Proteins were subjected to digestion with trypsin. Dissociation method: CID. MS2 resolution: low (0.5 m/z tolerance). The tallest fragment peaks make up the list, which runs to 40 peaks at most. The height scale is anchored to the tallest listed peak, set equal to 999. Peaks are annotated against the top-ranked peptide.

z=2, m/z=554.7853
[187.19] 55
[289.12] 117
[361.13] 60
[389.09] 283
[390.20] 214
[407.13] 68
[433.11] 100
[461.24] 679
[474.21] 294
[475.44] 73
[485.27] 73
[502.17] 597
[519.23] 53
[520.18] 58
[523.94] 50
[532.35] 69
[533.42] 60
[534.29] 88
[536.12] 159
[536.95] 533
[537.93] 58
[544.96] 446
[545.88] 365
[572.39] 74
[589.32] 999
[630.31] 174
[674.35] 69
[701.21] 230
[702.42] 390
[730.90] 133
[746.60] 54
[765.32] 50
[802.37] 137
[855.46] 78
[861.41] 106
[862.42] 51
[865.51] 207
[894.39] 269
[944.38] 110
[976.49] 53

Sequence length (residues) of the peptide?
10 amino acid residues.

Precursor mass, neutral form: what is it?
1107.556 Da [(m/z − 1.00728) × 2].

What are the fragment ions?
289.12: y3, 461.24: y5, 589.32: y6, 702.42: y7, 865.51: y8, 433.11: y8++, 407.13: b3, 520.18: b4, 572.39: y6-NH3, 389.09: b3-H2O, 502.17: b4-H2O, 630.31: b5-H2O, 701.21: b6-H2O, 802.37: b7-H2O, 944.38: b9-H2O

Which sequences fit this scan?
ENYIQATAAK
P(correct): 99%

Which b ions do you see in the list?
b3 and b4.

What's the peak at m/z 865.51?
The ion y8 gives the peak at m/z 865.51; it corresponds to the last 8 residues (YIQATAAK), charge 1+.

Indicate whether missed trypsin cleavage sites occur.
Missed cleavages: none.